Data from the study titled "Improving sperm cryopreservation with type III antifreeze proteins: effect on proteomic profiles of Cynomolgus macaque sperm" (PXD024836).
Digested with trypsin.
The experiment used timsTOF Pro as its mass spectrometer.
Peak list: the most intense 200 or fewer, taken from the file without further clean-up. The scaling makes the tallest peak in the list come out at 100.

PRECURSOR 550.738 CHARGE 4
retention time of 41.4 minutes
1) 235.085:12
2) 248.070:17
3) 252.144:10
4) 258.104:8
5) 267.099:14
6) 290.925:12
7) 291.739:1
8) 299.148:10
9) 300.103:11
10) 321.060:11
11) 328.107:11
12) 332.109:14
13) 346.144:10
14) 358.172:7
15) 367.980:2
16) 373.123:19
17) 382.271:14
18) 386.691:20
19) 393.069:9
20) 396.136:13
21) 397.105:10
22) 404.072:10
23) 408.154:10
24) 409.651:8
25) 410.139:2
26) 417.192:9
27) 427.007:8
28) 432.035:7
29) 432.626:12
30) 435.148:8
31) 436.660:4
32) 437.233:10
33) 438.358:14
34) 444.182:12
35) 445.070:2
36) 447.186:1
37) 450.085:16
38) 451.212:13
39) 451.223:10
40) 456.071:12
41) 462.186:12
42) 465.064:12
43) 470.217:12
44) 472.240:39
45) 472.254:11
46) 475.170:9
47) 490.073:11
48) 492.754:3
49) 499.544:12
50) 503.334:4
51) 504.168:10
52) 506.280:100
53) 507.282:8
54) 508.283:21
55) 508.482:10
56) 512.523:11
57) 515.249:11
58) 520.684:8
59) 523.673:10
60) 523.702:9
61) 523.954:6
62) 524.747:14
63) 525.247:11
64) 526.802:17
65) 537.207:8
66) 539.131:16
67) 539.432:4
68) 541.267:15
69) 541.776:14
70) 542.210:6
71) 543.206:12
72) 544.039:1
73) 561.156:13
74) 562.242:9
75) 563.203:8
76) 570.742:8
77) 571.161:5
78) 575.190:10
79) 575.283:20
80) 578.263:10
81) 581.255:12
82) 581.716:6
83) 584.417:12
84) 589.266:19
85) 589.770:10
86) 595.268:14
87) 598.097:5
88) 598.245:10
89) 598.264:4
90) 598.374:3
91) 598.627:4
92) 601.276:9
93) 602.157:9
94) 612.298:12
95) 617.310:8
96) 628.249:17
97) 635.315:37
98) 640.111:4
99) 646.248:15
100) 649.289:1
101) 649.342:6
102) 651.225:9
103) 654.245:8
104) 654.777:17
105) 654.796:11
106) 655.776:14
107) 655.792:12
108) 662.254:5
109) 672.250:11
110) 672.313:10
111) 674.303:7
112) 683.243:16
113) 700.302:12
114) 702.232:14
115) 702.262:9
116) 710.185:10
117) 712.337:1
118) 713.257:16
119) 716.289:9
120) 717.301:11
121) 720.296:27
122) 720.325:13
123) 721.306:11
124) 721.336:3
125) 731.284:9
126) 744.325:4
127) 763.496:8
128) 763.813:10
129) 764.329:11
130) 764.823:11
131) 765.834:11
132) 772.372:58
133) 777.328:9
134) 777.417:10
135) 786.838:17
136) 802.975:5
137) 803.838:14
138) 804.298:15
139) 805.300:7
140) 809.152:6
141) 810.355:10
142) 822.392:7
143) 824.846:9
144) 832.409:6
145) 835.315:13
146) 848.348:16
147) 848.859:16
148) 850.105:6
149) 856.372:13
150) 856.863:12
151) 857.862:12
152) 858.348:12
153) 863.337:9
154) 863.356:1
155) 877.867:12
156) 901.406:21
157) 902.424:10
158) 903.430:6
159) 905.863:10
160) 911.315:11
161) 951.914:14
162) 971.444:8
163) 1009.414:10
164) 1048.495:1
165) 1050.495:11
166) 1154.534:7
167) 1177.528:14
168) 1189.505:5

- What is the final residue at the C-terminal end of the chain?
  Arginine, written R.

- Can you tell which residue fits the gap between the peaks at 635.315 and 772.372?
  Spacing 137.057 -> histidine (H), residue mass 137.059.

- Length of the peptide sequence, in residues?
  Number of residues: 18.

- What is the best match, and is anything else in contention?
  ALDSTWSMMEFEHEPHPR
Certainty: secure
Close rivals: none

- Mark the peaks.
  506.280 [y4], 635.315 [y5], 772.372 [y6], 386.691 [y6^2], 451.212 [y7^2], 1048.495 [y8], 524.747 [y8^2], 1177.528 [y9], 589.266 [y9^2], 654.796 [y10^2], 763.813 [y12^2], 856.863 [y13^2], 674.303 [b6], 617.310 [y5-H2O], 848.348 [y13-NH3^2], 470.217 [b5-H2O], 408.154 [int. MEF], 417.192 [int. LDST], 507.282 [y4 isotope], 525.247 [y8^2 isotope], 589.770 [y9^2 isotope]